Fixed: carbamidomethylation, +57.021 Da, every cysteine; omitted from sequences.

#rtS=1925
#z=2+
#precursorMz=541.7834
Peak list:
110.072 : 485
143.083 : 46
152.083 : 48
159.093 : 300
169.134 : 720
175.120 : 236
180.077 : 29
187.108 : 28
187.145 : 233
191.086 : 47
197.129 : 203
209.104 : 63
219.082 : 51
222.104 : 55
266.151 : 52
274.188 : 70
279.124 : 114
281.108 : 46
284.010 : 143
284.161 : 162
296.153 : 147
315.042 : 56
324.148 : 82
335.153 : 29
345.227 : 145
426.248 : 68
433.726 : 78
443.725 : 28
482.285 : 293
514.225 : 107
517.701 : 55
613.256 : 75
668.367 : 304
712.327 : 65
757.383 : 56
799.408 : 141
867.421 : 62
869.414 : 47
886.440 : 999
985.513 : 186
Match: PVSMWHAVR (confidence 99%)
Modifications: none | Elemental formula: C49H75N15O11S | Precursor error: +2.9 ppm | Backbone bonds with an ion: 8 of 8 | Precursor neutral mass: 1081.552 Da | Order not fixed by the main ion series: none
Annotated peaks:
110.072  immonium H
159.093  immonium W
169.134  a2
175.120  y1
187.108  int. VS
191.086  int. SM-CO
197.129  b2
209.104  int. HA
219.082  int. SM
266.151  b3-H2O
274.188  y2
284.161  b3
296.153  int. WH-CO
324.148  int. WH
345.227  y3
443.725  y7++
482.285  y4
668.367  y5
799.408  y6
869.414  y7-NH3
886.440  y7
985.513  y8

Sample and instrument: In terms of species, the sample is from Homo sapiens. Proteins were subjected to digestion with trypsin. The experiment used HCD for fragmentation.